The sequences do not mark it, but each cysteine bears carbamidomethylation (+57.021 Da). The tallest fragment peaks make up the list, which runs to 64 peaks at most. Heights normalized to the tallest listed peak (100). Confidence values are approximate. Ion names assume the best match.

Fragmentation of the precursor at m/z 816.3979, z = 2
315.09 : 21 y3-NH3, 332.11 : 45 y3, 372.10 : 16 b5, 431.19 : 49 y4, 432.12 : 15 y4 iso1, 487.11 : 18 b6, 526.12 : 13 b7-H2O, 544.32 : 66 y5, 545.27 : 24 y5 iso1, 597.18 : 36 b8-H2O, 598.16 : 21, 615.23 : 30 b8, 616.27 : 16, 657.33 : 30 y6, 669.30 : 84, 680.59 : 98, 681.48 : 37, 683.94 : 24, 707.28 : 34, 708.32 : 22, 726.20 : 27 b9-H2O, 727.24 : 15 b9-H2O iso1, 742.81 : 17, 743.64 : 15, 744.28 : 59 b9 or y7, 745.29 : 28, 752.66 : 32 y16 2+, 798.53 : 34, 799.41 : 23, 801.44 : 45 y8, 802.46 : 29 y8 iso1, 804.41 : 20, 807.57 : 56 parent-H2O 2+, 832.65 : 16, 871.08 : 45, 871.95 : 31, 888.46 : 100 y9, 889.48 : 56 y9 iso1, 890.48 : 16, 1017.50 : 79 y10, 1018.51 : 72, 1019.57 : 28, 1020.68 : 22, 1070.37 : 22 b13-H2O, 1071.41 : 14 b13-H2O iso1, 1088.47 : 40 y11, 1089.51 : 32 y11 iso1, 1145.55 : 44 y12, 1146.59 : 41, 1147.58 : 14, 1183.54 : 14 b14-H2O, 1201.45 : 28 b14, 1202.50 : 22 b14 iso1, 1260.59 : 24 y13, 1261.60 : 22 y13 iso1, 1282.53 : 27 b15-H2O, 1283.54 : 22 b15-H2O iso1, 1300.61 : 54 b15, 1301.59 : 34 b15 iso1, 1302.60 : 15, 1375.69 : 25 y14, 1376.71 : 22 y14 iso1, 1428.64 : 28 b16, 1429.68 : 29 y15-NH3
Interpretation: GAGADDGAESGSILVQGK
Match confidence: 99%
Theoretical neutral mass: 1630.7798 Da
Bond coverage: 13 of 17
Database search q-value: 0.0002
Taxon: Chlamydomonas reinhardtii
Measured neutral mass: 1630.781 Da
Residues whose order the peaks leave open: G1-A2, G3-A4, G11-S12, G17-K18

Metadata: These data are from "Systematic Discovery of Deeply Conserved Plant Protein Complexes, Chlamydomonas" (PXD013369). Derived from Chlamydomonas reinhardtii. Sample conditions: run type: fraction series; strain: UTEX 2337 (cell wall-less); material: whole cells; extract: nuclear extract (CelLytic PN kit); method: size exclusion fractionation (BioSep-SEC-s4000), Orbitrap Fusion; fraction: 14. Proteolysis: trypsin. Fragment m/z values are accurate only to about 0.5.